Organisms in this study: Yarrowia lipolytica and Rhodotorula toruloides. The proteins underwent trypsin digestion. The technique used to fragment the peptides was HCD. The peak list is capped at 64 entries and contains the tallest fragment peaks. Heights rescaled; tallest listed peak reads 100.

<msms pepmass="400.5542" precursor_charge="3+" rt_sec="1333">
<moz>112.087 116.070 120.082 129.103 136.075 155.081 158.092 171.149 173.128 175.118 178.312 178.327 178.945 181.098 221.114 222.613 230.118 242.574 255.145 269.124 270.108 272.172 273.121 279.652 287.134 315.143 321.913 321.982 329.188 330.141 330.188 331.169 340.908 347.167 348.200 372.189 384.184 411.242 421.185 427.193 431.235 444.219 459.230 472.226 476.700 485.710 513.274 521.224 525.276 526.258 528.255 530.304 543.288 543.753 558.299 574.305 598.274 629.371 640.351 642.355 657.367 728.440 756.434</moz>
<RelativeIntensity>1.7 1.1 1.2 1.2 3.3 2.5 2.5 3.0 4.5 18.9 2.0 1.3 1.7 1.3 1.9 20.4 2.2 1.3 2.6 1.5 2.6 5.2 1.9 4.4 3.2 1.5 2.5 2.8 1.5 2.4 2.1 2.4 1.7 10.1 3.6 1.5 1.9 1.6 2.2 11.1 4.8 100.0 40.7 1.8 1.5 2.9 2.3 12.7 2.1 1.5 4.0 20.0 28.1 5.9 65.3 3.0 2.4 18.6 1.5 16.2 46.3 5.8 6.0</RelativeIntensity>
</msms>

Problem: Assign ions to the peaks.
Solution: 175.12: y1; 347.17: y3; 444.22: y4; 222.61: y4++; 543.29: y5; 642.36: y6; 331.17: b3; 459.23: b4; 230.12: b4++; 558.30: b5; 279.65: b5++; 657.37: b6; 329.19: b6++; 756.43: b7; 513.27: b10++; 158.09: y1-NH3; 273.12: y2-NH3; 330.14: y3-NH3; 427.19: y4-NH3; 525.28: y5-H2O; 526.26: y5-NH3; 221.11: b4-H2O++; 431.24: a4; 530.30: a5; 629.37: a6; 728.44: a7; 155.08: int(PG); 270.11: int(PGD); 112.09: Imm-R-NH3

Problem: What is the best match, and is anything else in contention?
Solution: RSSQVVVPGDR
Posterior probability: 99%
Next best: none in contention

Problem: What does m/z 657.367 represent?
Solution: The m/z 657.367 peak is b6, meaning the first 6 residues (RSSQVV), charge 1+.

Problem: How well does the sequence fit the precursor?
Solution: Calc. m/z 400.5546, error -0.9 ppm.